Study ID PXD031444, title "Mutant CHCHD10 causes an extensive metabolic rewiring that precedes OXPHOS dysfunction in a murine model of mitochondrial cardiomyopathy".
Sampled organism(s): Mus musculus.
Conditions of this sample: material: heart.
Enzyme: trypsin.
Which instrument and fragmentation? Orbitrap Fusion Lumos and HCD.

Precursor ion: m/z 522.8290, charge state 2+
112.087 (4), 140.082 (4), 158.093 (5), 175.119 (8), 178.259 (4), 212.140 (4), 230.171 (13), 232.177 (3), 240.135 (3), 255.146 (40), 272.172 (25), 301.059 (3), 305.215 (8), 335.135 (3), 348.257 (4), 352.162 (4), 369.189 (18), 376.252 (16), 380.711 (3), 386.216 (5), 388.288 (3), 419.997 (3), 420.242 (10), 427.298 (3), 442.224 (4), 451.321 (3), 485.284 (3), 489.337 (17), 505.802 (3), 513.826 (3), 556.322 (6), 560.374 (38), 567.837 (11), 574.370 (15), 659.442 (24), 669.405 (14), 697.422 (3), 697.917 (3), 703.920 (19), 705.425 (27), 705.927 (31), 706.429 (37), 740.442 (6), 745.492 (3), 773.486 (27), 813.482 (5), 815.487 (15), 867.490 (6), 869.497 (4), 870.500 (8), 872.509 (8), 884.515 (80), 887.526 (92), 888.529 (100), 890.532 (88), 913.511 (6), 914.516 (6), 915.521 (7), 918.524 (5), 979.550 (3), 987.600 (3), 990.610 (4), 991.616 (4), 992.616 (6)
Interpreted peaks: y1 (175.119); y2 (272.172); y3 (386.216); y4 (485.284); y5 (556.322); y6 (669.405); b1 (376.252); b2 (489.337); b3 (560.374); b4 (659.442); b5 (773.486); y1-NH3 (158.093); y2-NH3 (255.146); y3-NH3 (369.189); a1 (348.257); a5 (745.492); prec-H2O²⁺ (513.826); immonium R-NH3 (112.087); tag ion (305.215)
Possible sequences: {"(tmtpro)-ALAVNPR": "99%"}
Chemical formula: C40[13C]7H82N12[15N]2O12; Mass error: +2.1 ppm; Bonds covered: 6 of 6; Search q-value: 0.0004; Species: Mus musculus; Stretches of unproven order: none